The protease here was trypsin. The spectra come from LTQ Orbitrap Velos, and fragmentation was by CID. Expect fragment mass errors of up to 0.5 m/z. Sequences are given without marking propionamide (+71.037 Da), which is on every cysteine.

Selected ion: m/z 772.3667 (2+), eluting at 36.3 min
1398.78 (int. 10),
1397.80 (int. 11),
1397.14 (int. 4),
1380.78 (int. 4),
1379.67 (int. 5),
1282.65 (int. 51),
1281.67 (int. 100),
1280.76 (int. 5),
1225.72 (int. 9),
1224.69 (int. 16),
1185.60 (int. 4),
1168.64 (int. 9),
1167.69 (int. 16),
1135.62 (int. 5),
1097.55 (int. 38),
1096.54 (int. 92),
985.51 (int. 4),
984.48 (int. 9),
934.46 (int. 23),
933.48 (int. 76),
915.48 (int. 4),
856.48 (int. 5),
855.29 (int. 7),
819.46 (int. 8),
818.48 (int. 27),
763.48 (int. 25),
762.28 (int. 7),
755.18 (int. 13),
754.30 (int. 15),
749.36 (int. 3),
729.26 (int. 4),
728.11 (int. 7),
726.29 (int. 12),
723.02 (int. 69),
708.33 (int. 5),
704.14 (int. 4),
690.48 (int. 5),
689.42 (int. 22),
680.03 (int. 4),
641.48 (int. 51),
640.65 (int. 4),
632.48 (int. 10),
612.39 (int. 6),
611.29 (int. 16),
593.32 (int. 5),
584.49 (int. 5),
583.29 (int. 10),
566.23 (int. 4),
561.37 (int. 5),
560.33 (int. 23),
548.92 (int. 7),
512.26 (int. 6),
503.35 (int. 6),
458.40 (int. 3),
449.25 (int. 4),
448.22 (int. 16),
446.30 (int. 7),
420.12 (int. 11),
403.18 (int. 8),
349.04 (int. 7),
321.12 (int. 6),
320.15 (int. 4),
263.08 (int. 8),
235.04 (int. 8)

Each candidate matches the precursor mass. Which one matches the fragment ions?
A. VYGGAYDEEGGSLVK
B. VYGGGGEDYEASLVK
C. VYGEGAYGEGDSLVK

It's A: VYGGAYDEEGGSLVK.

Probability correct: 99%
Peak annotations:
263.08: b2
320.15: b3
420.12: a5
446.30: y4
448.22: b5
449.25: b5 M+1
503.35: y5
548.92: y10++
560.33: y6
561.37: y6 M+1
583.29: a6
593.32: b6-H2O
611.29: b6
612.39: b6 M+1
632.48: y13-H2O++
641.48: y13++
689.42: y7
690.48: y7 M+1
708.33: b7-H2O
723.02: y14++
726.29: b7
763.48: p-H2O++
818.48: y8
819.46: y8 M+1
855.29: b8
915.48: y9-H2O
933.48: y9
934.46: y9 M+1
984.48: b9
985.51: b9 M+1
1096.54: y10
1097.55: y10 M+1
1167.69: y11
1168.64: y11 M+1
1185.60: b12
1224.69: y12
1225.72: y12 M+1
1281.67: y13
1282.65: y13 M+1
1379.67: b14-H2O
1380.78: b14-H2O M+1
1397.80: b14
1398.78: b14 M+1